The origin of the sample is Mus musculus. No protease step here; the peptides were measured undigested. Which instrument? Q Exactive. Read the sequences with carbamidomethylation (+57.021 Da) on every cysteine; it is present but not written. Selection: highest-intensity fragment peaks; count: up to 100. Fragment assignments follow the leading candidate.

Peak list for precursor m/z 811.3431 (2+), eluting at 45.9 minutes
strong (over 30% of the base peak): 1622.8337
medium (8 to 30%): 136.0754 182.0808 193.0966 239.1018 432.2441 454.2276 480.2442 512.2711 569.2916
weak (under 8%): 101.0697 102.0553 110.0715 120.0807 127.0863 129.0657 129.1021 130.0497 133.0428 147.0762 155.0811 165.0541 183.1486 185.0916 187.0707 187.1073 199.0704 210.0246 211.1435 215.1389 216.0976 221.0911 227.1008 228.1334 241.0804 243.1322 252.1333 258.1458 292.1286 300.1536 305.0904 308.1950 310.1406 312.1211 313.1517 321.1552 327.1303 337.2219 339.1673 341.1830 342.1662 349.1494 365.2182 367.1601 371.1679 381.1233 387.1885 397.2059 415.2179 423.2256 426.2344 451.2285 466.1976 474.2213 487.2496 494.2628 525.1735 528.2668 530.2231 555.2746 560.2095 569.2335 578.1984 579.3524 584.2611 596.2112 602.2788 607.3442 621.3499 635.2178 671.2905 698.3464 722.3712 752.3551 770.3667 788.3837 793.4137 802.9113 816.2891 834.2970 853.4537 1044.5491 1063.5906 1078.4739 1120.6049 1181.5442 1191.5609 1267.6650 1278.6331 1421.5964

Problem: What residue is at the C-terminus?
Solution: It is tyrosine (Y).

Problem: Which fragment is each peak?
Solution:
* 182.0808 = y1 +Y
* 239.1018 = y2 +G
* 310.1406 = y3 +A
* 367.1601 = y4 +G
* 530.2231 = y5 +Y
* 834.2970 = y8 +SGC
* 258.1458 = b3 +SGL
* 387.1885 = b4 +E
* 474.2213 = b5 +S
* 602.2788 = b6 +Q
* 788.3837 = b8 +SV
* 221.0911 = y2-H2O
* 292.1286 = y3-H2O
* 349.1494 = y4-H2O
* 816.2891 = y8-H2O
* 584.2611 = b6-H2O
* 671.2905 = b7-H2O
* 770.3667 = b8-H2O
* 300.1536 = GLE internal
* 305.0904 = SGC internal
* 381.1233 = GCY internal
* 101.0697 = Q immonium
* 102.0553 = E immonium
* 133.0428 = C(cam) immonium
* 136.0754 = Y immonium

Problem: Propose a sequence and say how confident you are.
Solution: SGLESQSVSGCYGAGY
Estimated confidence: 99%

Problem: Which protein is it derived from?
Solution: Heterogeneous nuclear ribonucleoprotein F (Hnrnpf, Q9Z2X1), residues 390 to 405.

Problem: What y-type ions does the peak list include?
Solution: y1, y2, y3, y4, y5 and y8.

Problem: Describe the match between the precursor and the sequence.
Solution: The theoretical m/z is 811.3436, which gives an error of -0.6 ppm.

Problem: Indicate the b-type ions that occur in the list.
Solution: b3, b4, b5, b6 and b8.